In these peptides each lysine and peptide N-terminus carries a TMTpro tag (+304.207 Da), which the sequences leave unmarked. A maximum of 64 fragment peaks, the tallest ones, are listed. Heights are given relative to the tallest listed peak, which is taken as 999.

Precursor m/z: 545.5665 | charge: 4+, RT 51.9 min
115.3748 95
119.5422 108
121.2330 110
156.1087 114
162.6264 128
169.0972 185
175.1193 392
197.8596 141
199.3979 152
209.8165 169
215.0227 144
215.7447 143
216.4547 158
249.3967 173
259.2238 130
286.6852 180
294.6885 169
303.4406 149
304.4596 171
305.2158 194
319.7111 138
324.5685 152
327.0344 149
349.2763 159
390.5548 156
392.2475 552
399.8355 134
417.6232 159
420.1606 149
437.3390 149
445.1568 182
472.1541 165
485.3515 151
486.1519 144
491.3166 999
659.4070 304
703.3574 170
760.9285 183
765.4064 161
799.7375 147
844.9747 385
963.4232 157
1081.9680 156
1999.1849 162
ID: SVPAASGGDKEAVARR
Conf.: highly likely
Matched intensity: 37%
Taxon: Mus musculus
Neutral mass: 2178.237 Da
Fragment matches:
115.3748 95 ?
119.5422 108 ?
121.2330 110 ?
156.1087 114 ?
162.6264 128 ?
169.0972 185 ?
175.1193 392 y1
197.8596 141 ?
199.3979 152 ?
209.8165 169 ?
215.0227 144 ?
215.7447 143 ?
216.4547 158 ?
249.3967 173 ?
259.2238 130 ?
286.6852 180 y5(2+)
294.6885 169 ?
303.4406 149 ?
304.4596 171 ?
305.2158 194 whole tag
319.7111 138 ?
324.5685 152 ?
327.0344 149 ?
349.2763 159 ?
390.5548 156 ?
392.2475 552 b1
399.8355 134 ?
417.6232 159 ?
420.1606 149 ?
437.3390 149 ?
445.1568 182 ?
472.1541 165 ?
485.3515 151 ?
486.1519 144 ?
491.3166 999 b2
659.4070 304 b4
703.3574 170 ?
760.9285 183 y12(2+)
765.4064 161 ?
799.7375 147 ?
844.9747 385 y14(2+)
963.4232 157 ?
1081.9680 156 ?
1999.1849 162 ?

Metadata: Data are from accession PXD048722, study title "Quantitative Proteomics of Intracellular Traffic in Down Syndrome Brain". The specimen is from Mus musculus. Recorded for this sample: strain: Ts65Dn x B6C3F1 offspring; material: cerebral cortex synaptic fraction; extract: Triton-insoluble synaptic fraction. Protein digestion was performed with trypsin. MS instrument: Orbitrap Fusion.